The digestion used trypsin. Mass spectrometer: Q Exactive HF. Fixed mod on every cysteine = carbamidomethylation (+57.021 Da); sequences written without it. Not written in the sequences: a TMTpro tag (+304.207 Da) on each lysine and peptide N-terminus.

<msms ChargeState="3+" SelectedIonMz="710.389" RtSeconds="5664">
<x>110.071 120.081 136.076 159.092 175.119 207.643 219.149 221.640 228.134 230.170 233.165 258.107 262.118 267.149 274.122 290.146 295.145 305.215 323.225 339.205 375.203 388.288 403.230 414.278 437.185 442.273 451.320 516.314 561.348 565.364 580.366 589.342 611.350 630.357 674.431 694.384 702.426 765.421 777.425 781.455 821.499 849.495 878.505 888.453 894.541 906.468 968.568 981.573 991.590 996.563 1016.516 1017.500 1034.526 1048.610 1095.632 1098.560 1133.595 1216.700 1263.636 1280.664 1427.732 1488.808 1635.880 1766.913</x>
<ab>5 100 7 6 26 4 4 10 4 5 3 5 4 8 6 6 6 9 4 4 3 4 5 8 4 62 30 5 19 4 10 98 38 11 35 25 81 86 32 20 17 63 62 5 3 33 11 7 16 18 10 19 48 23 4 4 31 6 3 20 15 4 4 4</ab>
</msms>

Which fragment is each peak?
* 175.12 = y1
* 290.15 = y2
* 403.23 = y3
* 516.31 = y4
* 630.36 = y5
* 777.43 = y6
* 906.47 = y7
* 1034.53 = y8
* 1133.60 = y9
* 1280.66 = y10
* 1427.73 = y11
* 442.27 = b1
* 221.64 = b1^2
* 589.34 = b2
* 702.43 = b3
* 849.50 = b4
* 996.56 = b5
* 1095.63 = b6
* 888.45 = y7-H2O
* 1016.52 = y8-H2O
* 1017.50 = y8-NH3
* 1263.64 = y10-NH3
* 414.28 = a1
* 561.35 = a2
* 674.43 = a3
* 821.50 = a4
* 968.57 = a5
* 228.13 = int VQ
* 258.11 = int QE
* 262.12 = int FN
* 267.15 = int FF-CO
* 295.15 = int FF
* 375.20 = int FVQ
* 110.07 = Imm-H
* 120.08 = Imm-F
* 305.22 = tag ion

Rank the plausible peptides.
1. HFIFFVQEFNLIDR [firm]

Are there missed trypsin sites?
None present.

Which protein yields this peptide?
MOB kinase activator 1A (Mob1a, Q3T1J9), residues 185 to 198 (other genes whose proteins hold it: 3).

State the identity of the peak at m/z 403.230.
m/z 403.230 is labelled y3, which refers to the last 3 residues (IDR), charge 1+.